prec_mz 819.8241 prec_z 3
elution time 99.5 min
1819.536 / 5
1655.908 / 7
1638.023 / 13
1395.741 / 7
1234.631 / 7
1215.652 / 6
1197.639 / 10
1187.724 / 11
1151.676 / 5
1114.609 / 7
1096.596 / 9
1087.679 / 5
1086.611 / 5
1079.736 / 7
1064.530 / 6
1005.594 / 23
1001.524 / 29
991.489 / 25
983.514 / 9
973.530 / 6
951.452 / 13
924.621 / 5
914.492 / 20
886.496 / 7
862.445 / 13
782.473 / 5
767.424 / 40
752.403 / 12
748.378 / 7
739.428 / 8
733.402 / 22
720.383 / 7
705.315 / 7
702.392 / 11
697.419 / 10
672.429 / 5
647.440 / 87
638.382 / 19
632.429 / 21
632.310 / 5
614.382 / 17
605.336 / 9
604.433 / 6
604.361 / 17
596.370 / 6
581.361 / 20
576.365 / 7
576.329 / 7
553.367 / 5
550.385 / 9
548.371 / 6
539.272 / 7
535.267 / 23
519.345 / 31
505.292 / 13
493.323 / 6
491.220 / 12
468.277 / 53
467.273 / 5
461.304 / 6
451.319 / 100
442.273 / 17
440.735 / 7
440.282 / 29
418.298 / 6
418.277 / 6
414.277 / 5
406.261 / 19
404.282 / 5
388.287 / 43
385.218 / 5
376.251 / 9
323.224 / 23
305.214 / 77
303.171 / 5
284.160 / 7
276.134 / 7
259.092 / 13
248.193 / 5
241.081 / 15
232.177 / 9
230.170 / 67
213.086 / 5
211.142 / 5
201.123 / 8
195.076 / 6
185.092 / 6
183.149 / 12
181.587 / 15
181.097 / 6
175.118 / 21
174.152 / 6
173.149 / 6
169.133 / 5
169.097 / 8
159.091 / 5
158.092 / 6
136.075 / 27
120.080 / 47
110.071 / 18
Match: [+304.2071]-YLGEFSITYK[+304.2071]PVK[+304.2071], probability 99%
Elemental formula: C99[13C]21H188N18[15N]6O29 | Monoisotopic mass: 2456.4501 Da | Matched intensity: 44% | Cleavages seen: 12 of 12 | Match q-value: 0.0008 | Organism: Mus musculus | Precursor neutral mass: 2456.450 Da | Residues whose order the peaks leave open: none
Annotated peaks: 451.319 y1 | 647.440 y3 | 305.214 tag ion | 468.277 b1 | 120.080 imm(F) | 767.424 b4 | 1001.524 b6 | 440.282 a1 | 136.075 imm(Y) | 914.492 b5 | 581.361 b2 | 638.382 b3 | 697.419 int. TYK[+304.2071] | 1197.639 b8-H2O | 983.514 b6-H2O | 1096.596 b7-H2O | 550.385 y2 | 739.428 a4 | 1114.609 b7 | 886.496 a5 | 1079.736 y4 | 973.530 a6 | 1215.652 b8 | 1086.611 a7 | 553.367 a2 | 672.429 y6²⁺

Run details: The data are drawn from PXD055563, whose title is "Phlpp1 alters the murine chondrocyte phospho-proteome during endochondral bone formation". The sample was obtained from Mus musculus. Recorded for this sample: material: chondrocytes; extract: total protein (unenriched); fraction: 09. enzyme=trypsin. The instrument used was Orbitrap Fusion Lumos.